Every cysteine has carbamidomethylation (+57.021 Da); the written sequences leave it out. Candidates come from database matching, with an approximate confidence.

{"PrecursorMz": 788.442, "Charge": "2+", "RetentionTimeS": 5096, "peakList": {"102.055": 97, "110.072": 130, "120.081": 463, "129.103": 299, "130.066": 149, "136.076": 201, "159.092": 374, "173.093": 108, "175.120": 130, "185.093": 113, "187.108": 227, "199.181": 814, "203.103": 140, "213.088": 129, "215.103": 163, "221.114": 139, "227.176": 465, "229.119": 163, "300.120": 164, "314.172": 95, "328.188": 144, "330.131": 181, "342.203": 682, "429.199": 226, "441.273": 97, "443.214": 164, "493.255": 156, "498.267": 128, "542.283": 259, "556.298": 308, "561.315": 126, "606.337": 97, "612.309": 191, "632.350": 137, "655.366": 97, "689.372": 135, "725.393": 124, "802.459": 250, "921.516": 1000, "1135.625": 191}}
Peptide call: LIDVDVPVIGGHAGIT [almost certain]
Chemical formula: C71H118N18O22 | Bond coverage: 8 of 15 | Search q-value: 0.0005 | Precursor neutral mass: 1574.869 Da
Assignments: 498.267 = y(5), 612.309 = y(7), 725.393 = y(8), 921.516 = y(10), 227.176 = b(2), 342.203 = b(3), 441.273 = b(4), 556.298 = b(5), 655.366 = b(6), 102.055 = y(1)-H2O, 199.181 = a(2), 187.108 = internal-DV-CO, 215.103 = internal-DV, 229.119 = internal-ID, 314.172 = internal-VDV, 328.188 = internal-IDV, 330.131 = internal-DVD, 429.199 = internal-DVDV, 443.214 = internal-IDVD, 561.315 = internal-PVIGGH, 110.072 = immonium H

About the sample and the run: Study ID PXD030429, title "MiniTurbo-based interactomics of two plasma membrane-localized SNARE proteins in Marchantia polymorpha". The sample was obtained from Marchantia polymorpha. Enzyme used for proteolysis: trypsin. The fragmentation method was HCD, and the measurements were made on Q Exactive.